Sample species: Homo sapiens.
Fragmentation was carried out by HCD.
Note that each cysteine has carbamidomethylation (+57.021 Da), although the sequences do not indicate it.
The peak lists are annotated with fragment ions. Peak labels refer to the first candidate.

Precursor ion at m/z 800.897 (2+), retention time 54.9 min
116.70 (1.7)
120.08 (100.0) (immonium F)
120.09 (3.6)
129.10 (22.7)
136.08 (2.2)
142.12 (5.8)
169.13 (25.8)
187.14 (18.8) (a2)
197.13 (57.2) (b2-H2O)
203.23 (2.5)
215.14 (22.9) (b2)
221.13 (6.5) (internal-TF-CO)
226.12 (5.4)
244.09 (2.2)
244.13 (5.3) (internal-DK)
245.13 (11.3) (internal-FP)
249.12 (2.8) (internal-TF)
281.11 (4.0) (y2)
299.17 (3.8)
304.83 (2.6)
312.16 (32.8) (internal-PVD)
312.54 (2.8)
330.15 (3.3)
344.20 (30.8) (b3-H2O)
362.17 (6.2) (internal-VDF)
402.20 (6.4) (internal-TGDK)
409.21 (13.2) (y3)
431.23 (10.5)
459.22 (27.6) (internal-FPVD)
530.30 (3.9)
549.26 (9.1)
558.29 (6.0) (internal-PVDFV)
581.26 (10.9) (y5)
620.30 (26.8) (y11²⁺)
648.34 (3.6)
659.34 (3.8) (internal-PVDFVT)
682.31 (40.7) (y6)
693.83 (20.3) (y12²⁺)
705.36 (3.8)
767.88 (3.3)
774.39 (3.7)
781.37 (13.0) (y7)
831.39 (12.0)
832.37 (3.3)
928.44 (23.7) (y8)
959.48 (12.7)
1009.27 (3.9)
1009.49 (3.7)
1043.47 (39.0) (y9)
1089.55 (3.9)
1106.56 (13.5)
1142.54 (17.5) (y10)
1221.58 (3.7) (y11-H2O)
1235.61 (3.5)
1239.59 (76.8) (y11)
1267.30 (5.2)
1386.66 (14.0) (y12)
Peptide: ITFPVDFVTGDKFD
Probability: 0.99
Modified residues: none
Calculated monoisotopic mass: 1599.7821 Da
Bond coverage: 10 of 13
From protein: Phosphoglycerate kinase 2 (PGK2, P07205)
Order not shown by the fragments: I1-T2, G10-D11, F13-D14